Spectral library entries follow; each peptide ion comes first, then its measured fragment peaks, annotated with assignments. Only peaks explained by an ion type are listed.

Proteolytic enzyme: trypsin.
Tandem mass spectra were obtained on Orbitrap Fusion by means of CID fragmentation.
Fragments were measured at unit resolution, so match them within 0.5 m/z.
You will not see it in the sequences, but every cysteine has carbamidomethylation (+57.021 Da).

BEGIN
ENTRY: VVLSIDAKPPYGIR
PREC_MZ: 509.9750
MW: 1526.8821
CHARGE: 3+
Peak m/z  RA        Annotation
665.57    100.00    y12++
609.07    13.82     y11++
504.35    9.42      prec-H2O+++
199.16    8.01      b2+
451.34    6.29      y8++
171.21    5.56      a2+
715.09    5.03      y13++
565.43    4.67      y10++
494.32    4.35      b5-H2O+
702.41    3.74      y6+
413.80    2.52      b8++
605.33    2.11      y5+
END
P(correct): 99%